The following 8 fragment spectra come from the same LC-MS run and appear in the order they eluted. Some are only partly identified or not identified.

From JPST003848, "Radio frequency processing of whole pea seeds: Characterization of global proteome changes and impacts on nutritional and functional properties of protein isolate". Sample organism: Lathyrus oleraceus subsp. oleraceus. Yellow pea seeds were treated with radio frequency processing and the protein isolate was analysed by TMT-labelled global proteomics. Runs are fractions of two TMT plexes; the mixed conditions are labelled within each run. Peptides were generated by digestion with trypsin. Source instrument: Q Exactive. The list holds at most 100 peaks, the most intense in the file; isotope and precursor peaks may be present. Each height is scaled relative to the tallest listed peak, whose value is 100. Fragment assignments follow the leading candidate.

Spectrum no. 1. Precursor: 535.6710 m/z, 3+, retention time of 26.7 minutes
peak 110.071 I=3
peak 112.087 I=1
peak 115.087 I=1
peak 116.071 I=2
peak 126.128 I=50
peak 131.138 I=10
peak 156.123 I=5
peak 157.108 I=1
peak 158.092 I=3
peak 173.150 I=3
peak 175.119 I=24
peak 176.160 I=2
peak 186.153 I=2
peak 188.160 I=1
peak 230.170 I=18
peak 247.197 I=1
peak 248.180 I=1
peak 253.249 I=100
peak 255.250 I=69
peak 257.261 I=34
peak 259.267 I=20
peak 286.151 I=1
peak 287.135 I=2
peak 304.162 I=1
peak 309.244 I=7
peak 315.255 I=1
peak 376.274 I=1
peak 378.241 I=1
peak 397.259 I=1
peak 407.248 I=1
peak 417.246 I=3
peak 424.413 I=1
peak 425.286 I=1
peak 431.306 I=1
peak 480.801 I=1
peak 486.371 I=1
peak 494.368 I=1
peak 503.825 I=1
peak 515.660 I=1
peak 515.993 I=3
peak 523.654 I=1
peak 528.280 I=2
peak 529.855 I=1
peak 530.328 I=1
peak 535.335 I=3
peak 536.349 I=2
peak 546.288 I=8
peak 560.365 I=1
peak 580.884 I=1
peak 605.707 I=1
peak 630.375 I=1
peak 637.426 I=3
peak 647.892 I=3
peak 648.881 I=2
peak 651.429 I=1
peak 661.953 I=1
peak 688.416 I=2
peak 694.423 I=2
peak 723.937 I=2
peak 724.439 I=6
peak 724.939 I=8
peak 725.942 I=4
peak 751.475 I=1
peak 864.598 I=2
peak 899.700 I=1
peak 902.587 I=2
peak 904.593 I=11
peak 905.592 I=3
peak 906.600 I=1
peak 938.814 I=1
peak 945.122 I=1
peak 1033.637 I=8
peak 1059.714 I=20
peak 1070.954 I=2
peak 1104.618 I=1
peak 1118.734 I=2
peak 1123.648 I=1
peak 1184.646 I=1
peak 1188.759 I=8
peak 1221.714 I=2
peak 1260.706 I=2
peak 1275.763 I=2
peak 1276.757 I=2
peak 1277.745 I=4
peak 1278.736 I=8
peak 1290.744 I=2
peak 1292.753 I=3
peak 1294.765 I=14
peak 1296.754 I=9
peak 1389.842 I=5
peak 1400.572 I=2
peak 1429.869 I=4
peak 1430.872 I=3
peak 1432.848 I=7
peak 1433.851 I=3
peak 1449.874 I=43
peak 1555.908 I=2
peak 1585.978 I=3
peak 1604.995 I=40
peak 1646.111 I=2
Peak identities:
ion	m/z
R-17 immonium	112.087
tag reporter	126.128
tag reporter	131.138
y1-18	157.108
y1-17	158.092
y1	175.119
whole tag	230.170
y2-18	286.151
y2-17	287.135
y2	304.162
y3	417.246
y4-18	528.280
y4	546.288
b5(2+)	651.429
b3	1059.714
b4	1188.759
precursor	1604.995
Proposed sequence: [TMT6plex]-K[TMT6plex]K[TMT6plex]DEIER
Est. probability: 90%
Other candidates: none

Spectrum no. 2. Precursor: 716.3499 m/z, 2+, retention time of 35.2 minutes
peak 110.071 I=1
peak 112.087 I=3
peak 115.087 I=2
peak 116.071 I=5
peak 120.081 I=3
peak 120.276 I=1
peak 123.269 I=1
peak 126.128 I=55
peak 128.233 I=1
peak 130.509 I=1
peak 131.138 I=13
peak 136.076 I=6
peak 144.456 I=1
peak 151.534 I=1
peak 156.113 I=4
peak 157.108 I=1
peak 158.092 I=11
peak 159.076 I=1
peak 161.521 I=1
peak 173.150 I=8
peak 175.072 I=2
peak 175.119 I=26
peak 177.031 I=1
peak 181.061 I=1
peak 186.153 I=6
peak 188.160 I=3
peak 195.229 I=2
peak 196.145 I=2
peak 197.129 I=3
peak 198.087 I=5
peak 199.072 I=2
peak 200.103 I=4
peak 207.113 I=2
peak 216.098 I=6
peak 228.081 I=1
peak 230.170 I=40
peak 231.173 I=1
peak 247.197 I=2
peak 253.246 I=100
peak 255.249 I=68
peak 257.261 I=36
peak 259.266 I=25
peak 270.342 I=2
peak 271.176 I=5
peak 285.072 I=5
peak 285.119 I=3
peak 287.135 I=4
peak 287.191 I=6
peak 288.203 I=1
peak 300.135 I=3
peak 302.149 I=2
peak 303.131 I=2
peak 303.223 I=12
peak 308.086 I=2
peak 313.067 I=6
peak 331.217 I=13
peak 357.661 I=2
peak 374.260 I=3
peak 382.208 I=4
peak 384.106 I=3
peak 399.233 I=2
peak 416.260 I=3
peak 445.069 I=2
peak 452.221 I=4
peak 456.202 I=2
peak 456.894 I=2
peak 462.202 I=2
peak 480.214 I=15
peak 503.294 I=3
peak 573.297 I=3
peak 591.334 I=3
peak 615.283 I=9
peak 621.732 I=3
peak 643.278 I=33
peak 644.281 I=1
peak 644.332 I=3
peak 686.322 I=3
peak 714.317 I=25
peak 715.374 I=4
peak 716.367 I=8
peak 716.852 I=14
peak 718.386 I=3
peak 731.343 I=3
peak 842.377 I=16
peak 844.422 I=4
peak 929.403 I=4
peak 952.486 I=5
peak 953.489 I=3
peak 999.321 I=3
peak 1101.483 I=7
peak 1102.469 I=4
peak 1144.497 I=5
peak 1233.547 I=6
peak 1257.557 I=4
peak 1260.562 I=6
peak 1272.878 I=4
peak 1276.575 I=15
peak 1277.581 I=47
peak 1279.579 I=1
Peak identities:
ion	m/z
R-17 immonium	112.087
tag reporter	126.128
tag reporter	131.138
Y immonium	136.076
y1-18	157.108
y1-17	158.092
y1	175.119
whole tag	230.170
whole tag isotope	231.173
y2-17	271.176
QSS-18 internal	285.119
AQS internal	287.135
y2	288.203
QSS internal	303.131
a1	303.223
b1	331.217
C[+45.9877]YA internal	384.106
y3-17	399.233
y3	416.260
a2	452.221
b2-18	462.202
b2	480.214
y4	503.294
y5-17	573.297
a3	615.283
b3	643.278
b3 isotope	644.281
a4	686.322
b4	714.317
y6	718.386
b5	842.377
b6	929.403
y8	952.486
y8 isotope	953.489
y9	1101.483
b8	1144.497
Proposed sequence: [+229.1629]-TC[+45.9877]YAQSSQIR
Est. probability: 90%
Other candidates: none

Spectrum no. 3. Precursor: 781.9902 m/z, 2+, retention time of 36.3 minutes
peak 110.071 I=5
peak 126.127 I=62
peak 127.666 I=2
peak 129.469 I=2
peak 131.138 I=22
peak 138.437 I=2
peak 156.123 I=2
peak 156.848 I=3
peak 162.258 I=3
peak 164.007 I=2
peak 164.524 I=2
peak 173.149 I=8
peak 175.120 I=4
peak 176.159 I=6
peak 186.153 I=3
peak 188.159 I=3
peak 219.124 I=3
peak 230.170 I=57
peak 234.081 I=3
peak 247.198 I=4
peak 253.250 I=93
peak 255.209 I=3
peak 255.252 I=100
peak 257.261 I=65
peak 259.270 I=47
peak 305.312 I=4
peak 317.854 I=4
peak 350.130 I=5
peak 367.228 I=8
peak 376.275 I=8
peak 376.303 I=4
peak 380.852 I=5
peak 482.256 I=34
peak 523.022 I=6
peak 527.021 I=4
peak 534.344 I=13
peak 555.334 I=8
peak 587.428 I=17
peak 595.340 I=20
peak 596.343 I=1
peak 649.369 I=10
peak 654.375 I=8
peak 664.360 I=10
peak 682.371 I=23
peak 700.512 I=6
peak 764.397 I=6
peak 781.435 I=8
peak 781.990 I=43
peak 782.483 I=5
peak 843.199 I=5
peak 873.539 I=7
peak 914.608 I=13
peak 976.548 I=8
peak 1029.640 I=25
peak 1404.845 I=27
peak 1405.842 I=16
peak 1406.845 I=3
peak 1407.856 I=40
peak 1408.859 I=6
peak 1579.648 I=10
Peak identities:
ion	m/z
tag reporter	126.127
tag reporter	131.138
whole tag	230.170
y1	376.275
y3	534.344
b1	587.428
y4	649.369
b2	700.512
y5	764.397
precursor(2+)	781.990
b4	914.608
y7	976.548
b5	1029.640
Proposed sequence: [TMT6plex]-K[TMT6plex]LVDDASK[TMT6plex]
Est. probability: 90%
Other candidates: none

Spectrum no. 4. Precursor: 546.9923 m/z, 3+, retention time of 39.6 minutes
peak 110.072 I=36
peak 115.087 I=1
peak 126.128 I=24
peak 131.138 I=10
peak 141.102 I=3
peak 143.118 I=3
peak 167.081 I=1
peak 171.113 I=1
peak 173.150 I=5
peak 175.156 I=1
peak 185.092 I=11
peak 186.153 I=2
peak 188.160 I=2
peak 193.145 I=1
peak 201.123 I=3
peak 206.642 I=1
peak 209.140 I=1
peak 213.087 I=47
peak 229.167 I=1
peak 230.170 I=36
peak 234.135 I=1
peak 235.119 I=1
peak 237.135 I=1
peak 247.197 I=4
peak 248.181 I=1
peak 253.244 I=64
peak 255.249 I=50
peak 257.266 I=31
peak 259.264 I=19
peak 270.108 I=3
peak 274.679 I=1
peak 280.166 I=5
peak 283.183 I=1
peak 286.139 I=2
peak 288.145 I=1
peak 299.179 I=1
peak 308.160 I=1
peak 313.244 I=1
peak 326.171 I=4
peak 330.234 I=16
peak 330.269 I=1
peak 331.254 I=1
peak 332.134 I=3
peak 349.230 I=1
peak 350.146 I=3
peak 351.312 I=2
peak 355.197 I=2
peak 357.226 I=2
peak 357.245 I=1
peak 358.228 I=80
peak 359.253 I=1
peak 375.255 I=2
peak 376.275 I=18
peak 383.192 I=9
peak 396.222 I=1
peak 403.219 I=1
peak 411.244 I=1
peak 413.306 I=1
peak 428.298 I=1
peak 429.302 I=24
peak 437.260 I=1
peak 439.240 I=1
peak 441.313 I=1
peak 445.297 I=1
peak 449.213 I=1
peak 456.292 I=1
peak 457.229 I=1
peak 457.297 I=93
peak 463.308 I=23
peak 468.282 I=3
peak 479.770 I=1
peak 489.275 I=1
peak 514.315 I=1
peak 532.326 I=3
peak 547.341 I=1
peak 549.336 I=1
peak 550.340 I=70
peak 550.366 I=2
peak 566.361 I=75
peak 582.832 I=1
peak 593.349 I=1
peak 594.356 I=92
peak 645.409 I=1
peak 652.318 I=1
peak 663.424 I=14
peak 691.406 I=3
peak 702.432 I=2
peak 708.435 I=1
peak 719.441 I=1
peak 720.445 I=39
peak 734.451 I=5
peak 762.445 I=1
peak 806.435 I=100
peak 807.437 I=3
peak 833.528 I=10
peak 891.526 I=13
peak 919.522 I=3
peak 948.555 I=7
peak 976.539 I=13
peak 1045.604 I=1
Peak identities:
ion	m/z
H immonium	110.072
tag reporter	126.128
tag reporter	131.138
IG-28 internal	143.118
IG internal	171.113
PD-28 internal	185.092
IS internal	201.123
VH-28 internal	209.140
PD internal	213.087
whole tag	230.170
HP internal	235.119
VH internal	237.135
DIG internal	286.139
PDI internal	326.171
a1	330.234
HPD internal	350.146
b1	358.228
y1	376.275
PDIG internal	383.192
a2	429.302
y2-18	445.297
VHPD internal	449.213
b2	457.297
y2	463.308
b7-18(2+)	479.770
y3-18	532.326
y3	550.340
a3	566.361
y9-18(2+)	582.832
b3	594.356
y4-18	645.409
y4	663.424
b4	691.406
y5-18	702.432
y5	720.445
b5	806.435
b5 isotope	807.437
y6	833.528
a6	891.526
b6	919.522
y7	948.555
b7	976.539
y8	1045.604
Proposed sequence: [TMT6plex]-QVHPDIGISSK[TMT6plex]
Est. probability: 99%
Other candidates: none

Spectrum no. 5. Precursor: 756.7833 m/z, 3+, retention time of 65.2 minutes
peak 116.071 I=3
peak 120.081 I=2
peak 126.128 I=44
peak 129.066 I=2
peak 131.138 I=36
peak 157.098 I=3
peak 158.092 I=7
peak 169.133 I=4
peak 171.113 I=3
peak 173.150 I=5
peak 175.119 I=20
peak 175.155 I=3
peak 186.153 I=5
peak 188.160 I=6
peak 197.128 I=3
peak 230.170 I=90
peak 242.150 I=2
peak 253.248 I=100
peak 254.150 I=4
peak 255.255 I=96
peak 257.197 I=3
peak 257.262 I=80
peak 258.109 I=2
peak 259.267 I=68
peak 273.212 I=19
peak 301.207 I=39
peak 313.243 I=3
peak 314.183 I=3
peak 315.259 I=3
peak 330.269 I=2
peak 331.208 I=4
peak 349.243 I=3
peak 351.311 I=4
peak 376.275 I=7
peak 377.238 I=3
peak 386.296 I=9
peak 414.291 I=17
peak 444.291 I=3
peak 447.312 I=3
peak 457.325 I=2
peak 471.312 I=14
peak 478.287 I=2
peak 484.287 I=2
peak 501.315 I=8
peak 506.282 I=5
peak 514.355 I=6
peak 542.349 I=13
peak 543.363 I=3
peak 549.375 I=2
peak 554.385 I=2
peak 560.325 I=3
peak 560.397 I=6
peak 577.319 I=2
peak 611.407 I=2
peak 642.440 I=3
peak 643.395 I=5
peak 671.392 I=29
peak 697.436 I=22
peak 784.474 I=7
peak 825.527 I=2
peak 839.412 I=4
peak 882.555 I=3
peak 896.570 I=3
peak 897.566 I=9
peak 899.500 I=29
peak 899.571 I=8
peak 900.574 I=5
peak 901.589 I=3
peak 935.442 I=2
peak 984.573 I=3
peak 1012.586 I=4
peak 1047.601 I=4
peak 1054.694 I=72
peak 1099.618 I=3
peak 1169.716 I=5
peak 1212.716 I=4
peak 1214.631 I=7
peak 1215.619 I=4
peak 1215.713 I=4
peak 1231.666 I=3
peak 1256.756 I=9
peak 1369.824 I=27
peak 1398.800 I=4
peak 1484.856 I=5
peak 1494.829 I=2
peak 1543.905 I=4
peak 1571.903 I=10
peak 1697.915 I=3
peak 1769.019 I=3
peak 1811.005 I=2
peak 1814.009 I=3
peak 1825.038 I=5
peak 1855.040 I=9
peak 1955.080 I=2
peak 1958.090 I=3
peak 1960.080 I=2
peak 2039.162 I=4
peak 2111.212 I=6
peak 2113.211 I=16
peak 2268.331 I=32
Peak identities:
ion	m/z
tag reporter	126.128
tag reporter	131.138
y1-17	158.092
y1	175.119
whole tag	230.170
IGA internal	242.150
PVG internal	254.150
GAE internal	258.109
a1	273.212
b1	301.207
y3-17	314.183
y3	331.208
a2	386.296
b2	414.291
y4	444.291
b3	471.312
y5-17	484.287
y5	501.315
a4	514.355
b4	542.349
K[TMT6plex]PV internal	554.385
SDK[TMT6plex] internal	560.325
K[TMT6plex]PVG internal	611.407
a5	643.395
b5	671.392
y7	697.436
b6	784.474
b7	899.500
y17(2+)	984.573
b8	1012.586
b17(2+)	1047.601
y8	1054.694
b9	1099.618
y9	1169.716
b10	1214.631
y10	1256.756
y11	1369.824
y12	1484.856
a11	1543.905
b11	1571.903
b14	1825.038
y16	1855.040
precursor	2268.331
Proposed sequence: [TMT6plex]-AIGAELDLSDK[TMT6plex]PVGLGVR
Est. probability: 99%
Other candidates: none

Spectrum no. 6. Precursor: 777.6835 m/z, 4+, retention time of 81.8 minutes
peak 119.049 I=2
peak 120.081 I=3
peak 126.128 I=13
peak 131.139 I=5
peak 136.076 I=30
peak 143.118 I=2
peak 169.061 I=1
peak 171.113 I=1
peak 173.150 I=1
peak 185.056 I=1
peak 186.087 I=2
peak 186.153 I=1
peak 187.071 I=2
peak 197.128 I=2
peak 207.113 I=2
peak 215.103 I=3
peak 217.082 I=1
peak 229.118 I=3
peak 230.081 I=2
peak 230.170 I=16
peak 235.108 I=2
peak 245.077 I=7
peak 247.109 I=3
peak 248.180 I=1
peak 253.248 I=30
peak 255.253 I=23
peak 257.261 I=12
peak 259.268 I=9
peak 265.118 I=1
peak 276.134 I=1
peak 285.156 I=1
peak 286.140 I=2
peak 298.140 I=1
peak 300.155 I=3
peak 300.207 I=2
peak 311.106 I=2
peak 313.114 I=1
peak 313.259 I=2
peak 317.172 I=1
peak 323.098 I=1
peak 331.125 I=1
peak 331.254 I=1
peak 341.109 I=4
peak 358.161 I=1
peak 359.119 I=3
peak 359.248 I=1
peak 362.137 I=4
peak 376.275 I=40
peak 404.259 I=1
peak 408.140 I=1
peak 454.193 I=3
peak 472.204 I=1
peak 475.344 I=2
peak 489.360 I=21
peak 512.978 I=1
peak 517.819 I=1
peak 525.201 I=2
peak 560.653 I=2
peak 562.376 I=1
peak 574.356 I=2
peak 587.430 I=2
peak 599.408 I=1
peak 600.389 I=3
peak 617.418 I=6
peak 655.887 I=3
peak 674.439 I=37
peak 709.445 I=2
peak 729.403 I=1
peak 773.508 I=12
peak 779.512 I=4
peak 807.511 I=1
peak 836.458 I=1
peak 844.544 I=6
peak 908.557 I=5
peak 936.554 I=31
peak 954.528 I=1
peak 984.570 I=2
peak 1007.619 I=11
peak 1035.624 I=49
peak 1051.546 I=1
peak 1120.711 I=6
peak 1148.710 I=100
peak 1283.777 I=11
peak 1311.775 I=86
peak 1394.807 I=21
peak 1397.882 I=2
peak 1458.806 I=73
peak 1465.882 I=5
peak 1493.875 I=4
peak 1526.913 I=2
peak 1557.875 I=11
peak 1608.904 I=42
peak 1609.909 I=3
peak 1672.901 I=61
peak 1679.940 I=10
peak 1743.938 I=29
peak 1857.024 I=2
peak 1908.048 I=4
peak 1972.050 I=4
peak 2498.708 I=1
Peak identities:
ion	m/z
tag reporter	126.128
tag reporter	131.139
Y immonium	136.076
AV-28 internal	143.118
AV internal	171.113
GQ internal	186.087
DA internal	187.071
YA-28 internal	207.113
VD internal	215.103
DE-28 internal	217.082
EV internal	229.118
whole tag	230.170
YA internal	235.108
DE internal	245.077
M[Oxidation]V internal	247.109
VGQ internal	285.156
VDA internal	286.140
DAI internal	300.155
YM[Oxidation] internal	311.106
IDE internal	358.161
y1-17	359.248
M[Oxidation]VD internal	362.137
y1	376.275
b3(2+)	404.259
DEY internal	408.140
y2	489.360
YM[Oxidation]VD internal	525.201
b1	587.430
y3-18	599.408
y3-17	600.389
y3	617.418
y4	674.439
y5	773.508
a3	779.512
b3	807.511
y6	844.544
a4	908.557
b4	936.554
b5	1035.624
a6	1120.711
b6	1148.710
a7	1283.777
b7	1311.775
b8-64	1394.807
b8	1458.806
b9-64	1493.875
b9	1557.875
b10-64	1608.904
b10-64 isotope	1609.909
b10	1672.901
b11-64	1679.940
b11	1743.938
b12	1857.024
b13-64	1908.048
b13	1972.050
Proposed sequence: [TMT6plex]-K[TMT6plex]GYEVIYM[Oxidation]VDAIDEYAVGQLK[TMT6plex]
Est. probability: 50%
Other candidates: [TMT6plex]-K[TMT6plex]GYEVLYM[Oxidation]VDAIDEYAVGQLK[TMT6plex] (confidence 50%)
The I/L forms fit the peaks equally well.

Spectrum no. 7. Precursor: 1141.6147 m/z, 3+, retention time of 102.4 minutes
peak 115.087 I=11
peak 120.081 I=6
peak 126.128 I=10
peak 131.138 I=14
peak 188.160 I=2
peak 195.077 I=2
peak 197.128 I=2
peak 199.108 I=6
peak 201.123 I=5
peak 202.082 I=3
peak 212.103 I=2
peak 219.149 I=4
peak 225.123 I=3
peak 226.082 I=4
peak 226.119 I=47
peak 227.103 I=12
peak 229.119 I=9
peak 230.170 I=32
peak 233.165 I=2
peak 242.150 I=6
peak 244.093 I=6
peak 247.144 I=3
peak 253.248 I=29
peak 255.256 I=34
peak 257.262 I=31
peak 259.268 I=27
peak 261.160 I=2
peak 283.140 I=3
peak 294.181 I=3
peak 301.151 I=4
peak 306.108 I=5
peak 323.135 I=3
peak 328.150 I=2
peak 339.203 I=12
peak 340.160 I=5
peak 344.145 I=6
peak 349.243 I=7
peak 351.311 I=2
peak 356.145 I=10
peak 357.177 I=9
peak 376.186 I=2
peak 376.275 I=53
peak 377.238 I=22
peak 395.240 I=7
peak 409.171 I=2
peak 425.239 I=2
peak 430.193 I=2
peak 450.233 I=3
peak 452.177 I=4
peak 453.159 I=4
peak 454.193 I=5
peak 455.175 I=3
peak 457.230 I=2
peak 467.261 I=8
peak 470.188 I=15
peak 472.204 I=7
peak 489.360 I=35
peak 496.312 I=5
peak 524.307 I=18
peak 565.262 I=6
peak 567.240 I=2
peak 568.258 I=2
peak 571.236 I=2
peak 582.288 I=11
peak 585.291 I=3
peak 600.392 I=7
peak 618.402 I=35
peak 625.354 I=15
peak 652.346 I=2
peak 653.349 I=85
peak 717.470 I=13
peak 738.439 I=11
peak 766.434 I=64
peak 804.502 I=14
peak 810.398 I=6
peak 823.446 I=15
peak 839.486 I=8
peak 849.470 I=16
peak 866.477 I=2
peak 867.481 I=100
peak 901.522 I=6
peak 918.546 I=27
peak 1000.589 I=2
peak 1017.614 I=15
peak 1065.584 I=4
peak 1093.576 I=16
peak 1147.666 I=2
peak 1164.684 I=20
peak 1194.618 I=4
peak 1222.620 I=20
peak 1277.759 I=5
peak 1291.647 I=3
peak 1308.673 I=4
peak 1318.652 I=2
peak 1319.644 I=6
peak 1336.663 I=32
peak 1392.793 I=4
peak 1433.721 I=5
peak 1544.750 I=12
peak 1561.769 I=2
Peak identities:
ion	m/z
F immonium	120.081
tag reporter	126.128
tag reporter	131.138
TP internal	199.108
DL-28 internal	201.123
NS internal	202.082
NP internal	212.103
FV-28 internal	219.149
EN-18 internal	226.082
PQ internal	226.119
PE internal	227.103
DL internal	229.119
whole tag	230.170
IF-28 internal	233.165
QL internal	242.150
EN internal	244.093
FV internal	247.144
IF internal	261.160
VNS-18 internal	283.140
VNS internal	301.151
TPE internal	328.150
PQL internal	339.203
NPQ internal	340.160
DLD internal	344.145
a1	349.243
PEE internal	356.145
LQD internal	357.177
DIF internal	376.186
y1	376.275
b1	377.238
NSVE internal	430.193
DLDI internal	457.230
PQLQ internal	467.261
PEEN internal	470.188
QDLD internal	472.204
y2	489.360
a2	496.312
b2	524.307
PEENP internal	567.240
PQLQD internal	582.288
y3-18	600.392
y3	618.402
a3	625.354
b3	653.349
y4	717.470
a4	738.439
b4	766.434
y5	804.502
a5	839.486
b5-18	849.470
y13-17(2+)	866.477
b5	867.481
y6-17	901.522
y6	918.546
y7-17	1000.589
y7	1017.614
a7	1065.584
b7	1093.576
y8-17	1147.666
y8	1164.684
a8	1194.618
b8	1222.620
y9	1277.759
a9	1308.673
b9-18	1318.652
b9-17	1319.644
b9	1336.663
y10	1392.793
b10	1433.721
b11-17	1544.750
b11	1561.769
Proposed sequence: [TMT6plex]-FFEITPEENPQLQDLDIFVNSVEIK[TMT6plex]
Est. probability: 99%
Other candidates: none

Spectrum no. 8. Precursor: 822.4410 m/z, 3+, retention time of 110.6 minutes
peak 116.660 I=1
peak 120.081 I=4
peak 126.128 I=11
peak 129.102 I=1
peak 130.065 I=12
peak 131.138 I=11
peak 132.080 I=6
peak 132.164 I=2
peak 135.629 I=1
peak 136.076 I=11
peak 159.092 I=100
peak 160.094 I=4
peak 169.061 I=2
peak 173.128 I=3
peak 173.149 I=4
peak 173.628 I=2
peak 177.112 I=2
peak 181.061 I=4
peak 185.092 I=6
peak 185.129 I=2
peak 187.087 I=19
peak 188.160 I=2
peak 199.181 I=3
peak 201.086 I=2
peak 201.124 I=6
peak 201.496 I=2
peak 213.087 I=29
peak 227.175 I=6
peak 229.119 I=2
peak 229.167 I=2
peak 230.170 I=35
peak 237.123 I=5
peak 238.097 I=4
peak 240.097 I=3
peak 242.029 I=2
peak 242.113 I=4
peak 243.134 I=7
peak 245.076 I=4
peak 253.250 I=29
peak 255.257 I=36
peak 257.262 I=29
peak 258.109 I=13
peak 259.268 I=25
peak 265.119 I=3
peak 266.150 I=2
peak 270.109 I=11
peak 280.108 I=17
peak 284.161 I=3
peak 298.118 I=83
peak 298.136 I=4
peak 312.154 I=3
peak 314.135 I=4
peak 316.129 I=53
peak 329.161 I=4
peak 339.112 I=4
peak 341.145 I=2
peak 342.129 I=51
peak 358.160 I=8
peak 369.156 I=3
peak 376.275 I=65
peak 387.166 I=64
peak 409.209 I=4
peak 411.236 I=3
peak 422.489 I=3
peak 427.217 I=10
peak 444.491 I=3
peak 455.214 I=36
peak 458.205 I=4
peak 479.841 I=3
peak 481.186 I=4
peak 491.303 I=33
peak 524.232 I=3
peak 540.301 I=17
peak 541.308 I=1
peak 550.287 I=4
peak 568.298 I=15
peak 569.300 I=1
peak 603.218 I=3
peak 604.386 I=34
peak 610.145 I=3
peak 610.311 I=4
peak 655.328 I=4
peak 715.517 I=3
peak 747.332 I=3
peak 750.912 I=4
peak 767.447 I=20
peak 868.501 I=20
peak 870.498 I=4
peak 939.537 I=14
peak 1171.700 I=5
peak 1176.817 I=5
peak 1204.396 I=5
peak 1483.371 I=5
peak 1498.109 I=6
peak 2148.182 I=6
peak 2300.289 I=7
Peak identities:
ion	m/z
tag reporter	126.128
tag reporter	131.138
Y immonium	136.076
W immonium	159.092
W immonium isotope	160.094
LS-28 internal	173.128
PD-28 internal	185.092
LA internal	185.129
LL-28 internal	199.181
LS internal	201.124
PD internal	213.087
LL internal	227.175
LD internal	229.119
whole tag	230.170
TY-28 internal	237.123
EL internal	243.134
DE internal	245.076
TY internal	265.119
b2-18	298.118
b2	316.129
WAA internal	329.161
PDE internal	342.129
DEL internal	358.160
b3-18	369.156
y1	376.275
b3	387.166
PDEL internal	455.214
b4	458.205
y2	491.303
PDELL internal	568.298
PDELL internal isotope	569.300
y3	604.386
y4	767.447
y5	868.501
y6	939.537
Proposed sequence: [Acetyl]-SWAAPDELLLSTSLATYLDK[TMT6plex]
Est. probability: 90%
Other candidates: none